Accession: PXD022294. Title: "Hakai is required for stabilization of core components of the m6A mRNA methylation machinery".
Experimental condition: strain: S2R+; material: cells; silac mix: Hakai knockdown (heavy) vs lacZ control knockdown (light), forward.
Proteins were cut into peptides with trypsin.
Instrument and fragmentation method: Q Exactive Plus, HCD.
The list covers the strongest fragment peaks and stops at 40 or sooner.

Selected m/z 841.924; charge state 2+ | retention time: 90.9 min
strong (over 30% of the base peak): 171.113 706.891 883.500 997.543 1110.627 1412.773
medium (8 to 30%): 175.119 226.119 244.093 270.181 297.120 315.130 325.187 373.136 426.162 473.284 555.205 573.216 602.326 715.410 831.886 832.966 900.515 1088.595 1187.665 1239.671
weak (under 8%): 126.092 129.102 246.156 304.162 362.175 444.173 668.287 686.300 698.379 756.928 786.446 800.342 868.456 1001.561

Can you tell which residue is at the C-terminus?
R, arginine.

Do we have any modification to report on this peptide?
Yes, this peptide carries deamidation on Q4.

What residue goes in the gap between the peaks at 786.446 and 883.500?
The residue mass of proline (P) is 97.053, which matches the gap of 97.054.

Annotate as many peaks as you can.
y(1) = 175.12, NQ[+0.9840] internal = 244.09, y(2) = 246.16, b(3)-18 = 297.12, b(3) = 315.13, INP internal = 325.19, NQ[+0.9840]E internal = 373.14, b(4)-18 = 426.16, b(4) = 444.17, y(4) = 473.28, b(5)-18 = 555.21, b(5) = 573.22, y(5) = 602.33, b(6)-18 = 668.29, b(6) = 686.30, y(6)-17 = 698.38, y(6) = 715.41, y(7) = 786.45, b(7) = 800.34, y(8) = 883.50, y(9) = 997.54, y(10) = 1110.63, y(11) = 1239.67

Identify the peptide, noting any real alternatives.
1. EANQ[+0.9840]EINPALENLAR	confident, 99%

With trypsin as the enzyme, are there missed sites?
No missed cleavages.

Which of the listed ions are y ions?
y1, y2, y4, y5, y6, y7, y8, y9, y10 and y11.